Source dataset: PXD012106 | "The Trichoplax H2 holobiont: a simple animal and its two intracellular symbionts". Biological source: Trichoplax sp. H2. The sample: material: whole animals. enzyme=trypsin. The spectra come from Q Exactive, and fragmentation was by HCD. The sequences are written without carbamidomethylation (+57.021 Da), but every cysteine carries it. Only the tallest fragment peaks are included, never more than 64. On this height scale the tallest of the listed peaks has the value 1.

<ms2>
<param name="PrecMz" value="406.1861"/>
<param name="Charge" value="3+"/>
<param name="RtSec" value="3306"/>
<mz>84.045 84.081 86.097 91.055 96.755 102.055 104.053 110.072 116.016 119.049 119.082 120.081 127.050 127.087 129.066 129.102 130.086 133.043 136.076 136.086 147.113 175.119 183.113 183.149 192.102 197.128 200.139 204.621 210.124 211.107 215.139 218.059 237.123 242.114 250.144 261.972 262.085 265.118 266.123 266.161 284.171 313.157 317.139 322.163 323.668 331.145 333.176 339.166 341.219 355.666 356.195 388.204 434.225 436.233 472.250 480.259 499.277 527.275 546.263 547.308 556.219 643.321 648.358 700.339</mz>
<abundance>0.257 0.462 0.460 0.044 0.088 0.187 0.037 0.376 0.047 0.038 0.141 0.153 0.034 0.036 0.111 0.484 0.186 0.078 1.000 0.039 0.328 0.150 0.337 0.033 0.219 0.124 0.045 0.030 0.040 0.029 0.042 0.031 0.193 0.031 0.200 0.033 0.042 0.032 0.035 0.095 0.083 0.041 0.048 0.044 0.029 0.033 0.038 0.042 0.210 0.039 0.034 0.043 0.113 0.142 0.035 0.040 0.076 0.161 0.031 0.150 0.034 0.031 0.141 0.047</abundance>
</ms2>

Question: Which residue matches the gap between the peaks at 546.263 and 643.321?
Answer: The observed gap, 97.058, agrees with the residue mass of proline (P), 97.053.

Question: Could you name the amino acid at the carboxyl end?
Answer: Lysine, symbol K.

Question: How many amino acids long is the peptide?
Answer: Residue count: 10.

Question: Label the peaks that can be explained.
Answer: 147.11 = y1 | 284.17 = y2 | 546.26 = y4 | 643.32 = y5 | 322.16 = y5^2 | 700.34 = y6 | 129.10 = y1-18 | 130.09 = y1-17 | 266.16 = y2-18 | 313.16 = y5-18^2 | 210.12 = b2-18 | 211.11 = b2-17 | 339.17 = b3-18 | 556.22 = b5-18 | 200.14 = a2 | 84.05 = Imm-E-18 | 84.08 = Imm-K-17 | 102.06 = Imm-E | 110.07 = Imm-H | 120.08 = Imm-F | 133.04 = Imm-C(cam)

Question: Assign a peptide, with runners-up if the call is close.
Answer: QVECGPFDHK, 99%